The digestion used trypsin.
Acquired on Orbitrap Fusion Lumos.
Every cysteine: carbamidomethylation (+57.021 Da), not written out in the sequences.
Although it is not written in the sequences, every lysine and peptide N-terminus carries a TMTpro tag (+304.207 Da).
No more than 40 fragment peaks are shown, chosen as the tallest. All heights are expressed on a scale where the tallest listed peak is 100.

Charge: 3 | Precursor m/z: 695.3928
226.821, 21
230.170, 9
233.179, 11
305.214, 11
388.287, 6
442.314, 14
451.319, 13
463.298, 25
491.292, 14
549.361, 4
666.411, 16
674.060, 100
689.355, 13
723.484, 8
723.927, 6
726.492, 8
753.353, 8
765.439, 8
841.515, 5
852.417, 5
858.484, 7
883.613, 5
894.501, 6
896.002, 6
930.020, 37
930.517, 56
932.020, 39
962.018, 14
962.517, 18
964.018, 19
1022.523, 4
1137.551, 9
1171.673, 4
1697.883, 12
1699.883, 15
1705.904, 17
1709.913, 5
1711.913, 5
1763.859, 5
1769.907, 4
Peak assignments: {"y1 +K": 451.32, "y2 +K": 883.61, "y2(2+)": 442.31, "y4(2+) +VD": 549.36, "y6(2+) +YA": 666.41, "y7(2+) +D": 723.93, "b1 +W": 491.29, "b3 +M[Oxidation]D": 753.35, "b3-CH4SO": 689.36, "b4-CH4SO": 852.42, "b6-CH4SO": 1022.52, "b7-CH4SO": 1137.55, "a1": 463.30, "prec-CH4SO(3+)": 674.06, "cleaved tag": 305.21}
Call: WM[Oxidation]DYAVDKK
Probability correct: 0.99
Next best: n/a
Mods: oxidation on M2
Molecular formula: C77[13C]21H153N15[15N]6O25S
Theoretical neutral mass: 2083.1594 Da
Precursor error: -1.3 ppm
Matched intensity: 42%
Measured neutral mass: 2083.157 Da